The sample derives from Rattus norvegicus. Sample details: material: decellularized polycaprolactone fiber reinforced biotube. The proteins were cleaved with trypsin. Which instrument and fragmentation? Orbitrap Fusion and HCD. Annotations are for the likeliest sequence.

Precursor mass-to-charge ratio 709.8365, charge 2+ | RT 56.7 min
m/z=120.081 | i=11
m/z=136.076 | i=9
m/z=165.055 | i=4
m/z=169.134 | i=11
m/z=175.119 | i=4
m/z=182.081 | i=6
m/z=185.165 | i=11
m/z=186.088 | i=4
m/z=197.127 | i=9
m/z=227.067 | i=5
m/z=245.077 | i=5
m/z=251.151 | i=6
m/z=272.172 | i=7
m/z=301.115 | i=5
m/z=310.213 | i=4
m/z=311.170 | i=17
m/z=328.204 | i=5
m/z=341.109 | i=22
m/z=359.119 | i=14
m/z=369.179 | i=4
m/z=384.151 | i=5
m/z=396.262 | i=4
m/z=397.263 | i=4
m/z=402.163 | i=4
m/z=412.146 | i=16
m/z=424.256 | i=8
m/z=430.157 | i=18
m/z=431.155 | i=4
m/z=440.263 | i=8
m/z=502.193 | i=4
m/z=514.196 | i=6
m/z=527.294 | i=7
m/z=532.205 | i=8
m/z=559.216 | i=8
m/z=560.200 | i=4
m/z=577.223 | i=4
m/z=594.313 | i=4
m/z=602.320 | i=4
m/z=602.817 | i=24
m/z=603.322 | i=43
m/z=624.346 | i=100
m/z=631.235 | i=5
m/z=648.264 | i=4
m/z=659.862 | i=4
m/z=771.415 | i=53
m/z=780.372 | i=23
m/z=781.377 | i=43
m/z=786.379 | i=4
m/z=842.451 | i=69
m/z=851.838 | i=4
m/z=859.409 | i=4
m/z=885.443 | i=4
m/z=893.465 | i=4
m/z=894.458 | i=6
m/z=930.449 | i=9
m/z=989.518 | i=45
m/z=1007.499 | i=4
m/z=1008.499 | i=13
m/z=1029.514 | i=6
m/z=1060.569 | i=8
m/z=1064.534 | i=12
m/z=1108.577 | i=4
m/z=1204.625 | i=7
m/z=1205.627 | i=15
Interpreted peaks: 120.081 imm(F), 175.119 y1, 186.088 internal-NA, 227.067 b2-H2O, 245.077 b2, 272.172 y2, 301.115 internal-DNA, 341.109 b3-H2O, 359.119 b3, 402.163 a4, 412.146 b4-H2O, 430.157 b4, 440.263 y4, 527.294 y5, 559.216 b5-H2O, 560.200 b5-NH3, 577.223 b5, 624.346 y6, 631.235 b6-NH3, 648.264 b6, 771.415 y7, 842.451 y8, 989.518 y9, 1060.569 y10
Proposed sequence: EDNAFAFPSPAPR
Match confidence: near certain, 99%
Lower-ranked matches: n/a
Elemental formula: C64H91N17O20 | Calculated mass: 1417.6626 Da | Precursor mass error: -2.9 ppm | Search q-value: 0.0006 | Precursor neutral mass: 1417.658 Da | Residues whose order the peaks leave open: E1-D2, P10-A11